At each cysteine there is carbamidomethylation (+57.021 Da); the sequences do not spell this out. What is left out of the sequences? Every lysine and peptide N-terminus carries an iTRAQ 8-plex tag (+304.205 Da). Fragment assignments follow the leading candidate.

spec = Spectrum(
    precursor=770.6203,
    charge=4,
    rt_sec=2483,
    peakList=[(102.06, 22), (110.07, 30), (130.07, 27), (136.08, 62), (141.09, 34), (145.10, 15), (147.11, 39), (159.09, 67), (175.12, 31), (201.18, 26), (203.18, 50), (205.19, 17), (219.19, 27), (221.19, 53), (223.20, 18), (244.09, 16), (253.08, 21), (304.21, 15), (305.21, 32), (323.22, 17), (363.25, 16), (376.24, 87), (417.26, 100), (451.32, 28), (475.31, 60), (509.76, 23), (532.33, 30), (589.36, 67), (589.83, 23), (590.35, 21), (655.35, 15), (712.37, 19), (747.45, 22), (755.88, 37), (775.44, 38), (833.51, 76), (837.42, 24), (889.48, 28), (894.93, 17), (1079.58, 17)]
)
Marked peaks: imm E = 102.06, imm Y = 136.08, imm W = 159.09, y1 = 175.12, internal-NE = 244.09, y2++ = 304.21, b1 = 376.24, y4++ = 417.26, b2 = 475.31, b3 = 532.33, b4 = 589.36, y7++ = 589.83, y8++ = 655.35, y9++ = 712.37, a5 = 747.45, y10++ = 755.88, b5 = 775.44, y4 = 833.51, y11++ = 837.42, b6 = 889.48, y12++ = 894.93, y6 = 1079.58
Sequence: AVGGWNEGSEDYSNMVMDPEKR [0.99]
Mass error: -3.7 ppm
Explained intensity: 64%
Bond coverage: 16 of 21
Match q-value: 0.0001
Taxon: Penaeus vannamei
Peptide ends: one end was not made by the enzyme

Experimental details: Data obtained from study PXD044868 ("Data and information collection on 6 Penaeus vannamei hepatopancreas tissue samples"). Biological source: Penaeus vannamei. Recorded for this sample: material: hepatopancreas; treatment: white spot syndrome virus infection; time: 12 h post infection. Protease used: trypsin. Run on Q Exactive HF.